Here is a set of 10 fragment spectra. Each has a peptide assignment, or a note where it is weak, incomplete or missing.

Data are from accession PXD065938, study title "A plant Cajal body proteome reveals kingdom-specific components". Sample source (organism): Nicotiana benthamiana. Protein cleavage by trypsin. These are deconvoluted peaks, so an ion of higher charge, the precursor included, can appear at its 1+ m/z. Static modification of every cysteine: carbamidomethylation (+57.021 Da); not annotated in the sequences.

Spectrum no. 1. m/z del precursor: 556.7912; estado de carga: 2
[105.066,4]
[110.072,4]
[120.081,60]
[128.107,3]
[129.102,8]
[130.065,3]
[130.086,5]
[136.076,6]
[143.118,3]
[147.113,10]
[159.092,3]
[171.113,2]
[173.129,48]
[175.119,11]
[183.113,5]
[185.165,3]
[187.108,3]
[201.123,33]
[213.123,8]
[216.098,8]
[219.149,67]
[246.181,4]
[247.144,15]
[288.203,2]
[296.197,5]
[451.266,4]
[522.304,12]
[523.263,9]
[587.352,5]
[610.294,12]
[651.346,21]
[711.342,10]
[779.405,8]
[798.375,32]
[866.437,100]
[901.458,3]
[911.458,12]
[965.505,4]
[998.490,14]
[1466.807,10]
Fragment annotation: 866.437 is y7+, 219.149 is a2+, 120.081 is imm(F), 651.346 is y5+, 247.144 is b2+, 522.304 is y4+, 175.119 is y1+, 216.098 is internal-SQ, 779.405 is y6+, 136.076 is imm(Y), 451.266 is y3+, 965.505 is y8+, 187.108 is internal-VS, 288.203 is y2+
Assignment: FVSQEAYLR
P(correct): 99%
Residues the ladder does not order: none

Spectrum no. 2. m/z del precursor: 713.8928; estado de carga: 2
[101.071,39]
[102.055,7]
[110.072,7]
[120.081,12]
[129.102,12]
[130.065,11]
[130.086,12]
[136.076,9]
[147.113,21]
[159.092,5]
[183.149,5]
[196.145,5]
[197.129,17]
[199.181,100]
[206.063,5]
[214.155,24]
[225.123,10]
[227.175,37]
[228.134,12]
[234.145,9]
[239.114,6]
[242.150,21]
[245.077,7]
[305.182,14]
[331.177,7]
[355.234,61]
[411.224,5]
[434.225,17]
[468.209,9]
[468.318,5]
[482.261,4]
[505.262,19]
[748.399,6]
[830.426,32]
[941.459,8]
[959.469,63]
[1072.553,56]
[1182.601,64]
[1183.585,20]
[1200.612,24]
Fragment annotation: 199.181 is a2+, 1182.601 is y11-H2O+, 959.469 is y9+, 355.234 is b3+, 1072.553 is y10+, 101.071 is imm(Q), 227.175 is b2+, 830.426 is y8+, 1200.612 is y11+, 214.155 is internal-IQ-CO, 242.150 is internal-IQ, 147.113 is y1+, 1183.585 is y11-NH3+, 505.262 is y5+, 434.225 is y4+, 305.182 is y3+, 129.102 is y1-H2O+, 130.086 is y1-NH3+, 234.145 is y2+, 941.459 is y9-H2O+, 102.055 is imm(E), 245.077 is internal-ED, 411.224 is internal-PLAE, 468.318 is b4+, 482.261 is internal-PLAEA
Assignment: LIQIEDPLAEASK
P(correct): 99%
Residues the ladder does not order: D6-L8

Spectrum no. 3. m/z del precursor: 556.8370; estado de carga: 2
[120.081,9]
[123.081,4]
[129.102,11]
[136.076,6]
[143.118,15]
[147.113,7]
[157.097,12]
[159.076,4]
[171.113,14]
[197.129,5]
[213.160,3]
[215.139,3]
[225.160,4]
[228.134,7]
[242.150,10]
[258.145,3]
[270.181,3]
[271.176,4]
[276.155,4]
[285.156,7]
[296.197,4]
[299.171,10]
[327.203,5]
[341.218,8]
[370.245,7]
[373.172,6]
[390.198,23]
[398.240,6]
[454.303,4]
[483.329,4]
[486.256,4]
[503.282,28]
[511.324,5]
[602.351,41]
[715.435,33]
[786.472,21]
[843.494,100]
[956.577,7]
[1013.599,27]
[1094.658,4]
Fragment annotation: 843.494 is y8+, 602.351 is y5+, 715.435 is y6+, 503.282 is y4+, 1013.599 is y10+, 390.198 is y3+, 786.472 is y7+, 143.118 is internal-GI-CO, 171.113 is internal-GI, 157.097 is b2+, 129.102 is a2+, 242.150 is internal-IGA, 299.171 is internal-GIGA, 341.218 is internal-GAIV, 370.245 is a5+, 956.577 is y9+, 228.134 is internal-LN, 147.113 is y1+, 373.172 is y3-NH3+, 398.240 is b5+, 327.203 is b4+, 511.324 is b6+, 276.155 is y2+, 486.256 is y4-NH3+, 483.329 is a6+, 213.160 is internal-IV, 258.145 is y2-H2O+, 270.181 is b3+
Assignment: VGIGAIVLNEK
P(correct): 99%
Residues the ladder does not order: none

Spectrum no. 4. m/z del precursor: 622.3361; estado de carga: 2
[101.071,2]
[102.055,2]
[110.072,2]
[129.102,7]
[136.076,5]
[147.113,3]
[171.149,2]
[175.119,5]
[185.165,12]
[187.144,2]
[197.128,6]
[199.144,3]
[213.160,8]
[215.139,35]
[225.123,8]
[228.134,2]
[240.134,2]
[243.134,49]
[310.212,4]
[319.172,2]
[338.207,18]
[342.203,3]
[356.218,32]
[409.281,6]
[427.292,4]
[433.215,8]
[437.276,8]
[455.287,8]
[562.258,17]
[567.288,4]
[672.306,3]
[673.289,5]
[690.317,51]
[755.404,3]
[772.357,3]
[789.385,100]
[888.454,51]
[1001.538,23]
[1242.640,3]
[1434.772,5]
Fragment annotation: 789.385 is y7+, 888.454 is y8+, 690.317 is y6+, 243.134 is b2+, 215.139 is a2+, 356.218 is b3+, 1001.538 is y9+, 338.207 is b3-H2O+, 562.258 is y5+, 185.165 is internal-LV-CO, 213.160 is internal-LV, 433.215 is y4+, 437.276 is b4-H2O+, 225.123 is b2-H2O+, 455.287 is b4+, 673.289 is y6-NH3+, 175.119 is y1+, 427.292 is a4+, 672.306 is y6-H2O+, 772.357 is y7-NH3+, 199.144 is internal-VV, 319.172 is y3+, 102.055 is a1+, 228.134 is internal-VQ, 101.071 is imm(Q), 171.149 is internal-VV-CO
Assignment: ELLVVQENSGR
P(correct): 99%
Residues the ladder does not order: E1-L2, S9-G10

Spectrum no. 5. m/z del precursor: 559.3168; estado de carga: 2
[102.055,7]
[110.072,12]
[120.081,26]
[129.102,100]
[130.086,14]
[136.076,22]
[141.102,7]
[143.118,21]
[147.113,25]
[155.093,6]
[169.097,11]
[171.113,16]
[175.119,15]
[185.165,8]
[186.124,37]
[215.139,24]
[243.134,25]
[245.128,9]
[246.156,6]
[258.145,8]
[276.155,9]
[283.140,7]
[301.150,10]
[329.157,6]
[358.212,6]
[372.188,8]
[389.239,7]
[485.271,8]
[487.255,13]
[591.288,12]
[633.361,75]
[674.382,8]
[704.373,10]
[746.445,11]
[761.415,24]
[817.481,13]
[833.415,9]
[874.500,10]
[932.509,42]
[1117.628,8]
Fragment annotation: 129.102 is y1-H2O+, 633.361 is y5+, 932.509 is y8+, 186.124 is b2+, 120.081 is imm(F), 147.113 is y1+, 243.134 is internal-LE, 215.139 is internal-LE-CO, 130.086 is y1-NH3+, 487.255 is internal-PFLE, 817.481 is y7+, 169.097 is b2-NH3+, 746.445 is y6+, 301.150 is b3+, 245.128 is internal-PF, 276.155 is y2+, 485.271 is b5+, 372.188 is b4+, 1117.628 is parent+, 258.145 is y2-H2O+, 283.140 is b3-H2O+, 389.239 is y3+, 102.055 is imm(E), 358.212 is internal-IPF
Assignment: GKDAIPFLEK
P(correct): 99%
Residues the ladder does not order: G1-K2, P6-F7

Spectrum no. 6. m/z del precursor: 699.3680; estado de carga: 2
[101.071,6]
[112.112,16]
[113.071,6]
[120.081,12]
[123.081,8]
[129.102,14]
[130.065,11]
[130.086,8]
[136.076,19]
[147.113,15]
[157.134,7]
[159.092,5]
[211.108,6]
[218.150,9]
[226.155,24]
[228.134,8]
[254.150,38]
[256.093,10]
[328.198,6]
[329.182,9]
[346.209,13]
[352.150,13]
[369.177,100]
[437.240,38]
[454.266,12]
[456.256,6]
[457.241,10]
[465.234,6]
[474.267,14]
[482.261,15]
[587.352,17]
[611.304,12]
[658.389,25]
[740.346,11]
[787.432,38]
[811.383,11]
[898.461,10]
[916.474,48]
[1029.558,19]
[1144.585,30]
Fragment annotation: none made
Assignment: no peptide assigned

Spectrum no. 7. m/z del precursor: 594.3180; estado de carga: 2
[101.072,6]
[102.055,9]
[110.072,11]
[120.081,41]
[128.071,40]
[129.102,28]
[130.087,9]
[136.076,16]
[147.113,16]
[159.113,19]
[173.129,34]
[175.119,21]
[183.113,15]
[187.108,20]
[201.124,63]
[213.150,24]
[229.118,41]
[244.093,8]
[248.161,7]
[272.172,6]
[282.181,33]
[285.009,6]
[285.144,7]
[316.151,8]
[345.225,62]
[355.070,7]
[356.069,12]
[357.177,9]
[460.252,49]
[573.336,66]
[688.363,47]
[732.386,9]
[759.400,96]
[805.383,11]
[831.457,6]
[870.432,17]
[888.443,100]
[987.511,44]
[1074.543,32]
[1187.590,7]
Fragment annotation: none made
Assignment: none found

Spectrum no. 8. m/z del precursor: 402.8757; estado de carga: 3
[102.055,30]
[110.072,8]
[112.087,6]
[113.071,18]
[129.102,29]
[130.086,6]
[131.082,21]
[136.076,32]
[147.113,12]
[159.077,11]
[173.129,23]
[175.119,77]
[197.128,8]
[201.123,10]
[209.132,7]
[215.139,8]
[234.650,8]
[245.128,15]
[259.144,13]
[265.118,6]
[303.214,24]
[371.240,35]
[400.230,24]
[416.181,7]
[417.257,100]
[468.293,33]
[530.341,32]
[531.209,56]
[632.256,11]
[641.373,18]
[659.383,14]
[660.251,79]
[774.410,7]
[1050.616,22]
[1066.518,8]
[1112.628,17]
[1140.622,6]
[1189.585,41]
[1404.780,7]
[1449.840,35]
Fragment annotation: none made
Assignment: unknown

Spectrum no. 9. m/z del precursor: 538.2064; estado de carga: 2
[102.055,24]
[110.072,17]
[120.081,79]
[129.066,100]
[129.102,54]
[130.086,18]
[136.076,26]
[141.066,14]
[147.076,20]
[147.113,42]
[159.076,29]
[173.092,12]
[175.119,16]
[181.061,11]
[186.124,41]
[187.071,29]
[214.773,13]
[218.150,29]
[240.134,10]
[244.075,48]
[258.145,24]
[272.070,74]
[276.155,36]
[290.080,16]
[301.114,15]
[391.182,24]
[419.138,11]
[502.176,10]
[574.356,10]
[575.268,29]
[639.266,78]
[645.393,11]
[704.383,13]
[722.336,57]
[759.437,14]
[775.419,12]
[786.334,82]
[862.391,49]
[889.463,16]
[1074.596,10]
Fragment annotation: 786.334 is y6+, 120.081 is imm(F), 639.266 is y5+, 272.070 is b2-H2O+, 722.336 is y6-CH4SO+, 129.102 is y1-H2O+, 147.113 is y1+, 276.155 is y2+, 575.268 is y5-CH4SO+, 102.055 is a1+, 258.145 is y2-H2O+, 391.182 is y3+, 130.086 is y1-NH3+, 290.080 is b2+, 419.138 is b3-H2O+
Assignment: ECFTM[Oxidation]DEK
P(correct): 90%
Residues the ladder does not order: E1-C2, T4-M5

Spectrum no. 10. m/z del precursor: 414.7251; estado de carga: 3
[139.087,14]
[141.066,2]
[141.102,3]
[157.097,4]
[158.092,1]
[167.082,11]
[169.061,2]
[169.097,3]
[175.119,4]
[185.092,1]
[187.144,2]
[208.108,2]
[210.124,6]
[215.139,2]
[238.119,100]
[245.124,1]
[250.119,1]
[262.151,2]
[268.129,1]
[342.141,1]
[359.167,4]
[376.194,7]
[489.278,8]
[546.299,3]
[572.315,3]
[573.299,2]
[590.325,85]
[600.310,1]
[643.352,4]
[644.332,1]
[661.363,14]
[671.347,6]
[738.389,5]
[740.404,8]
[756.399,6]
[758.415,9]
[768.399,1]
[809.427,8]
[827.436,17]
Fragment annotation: none made
Assignment: none found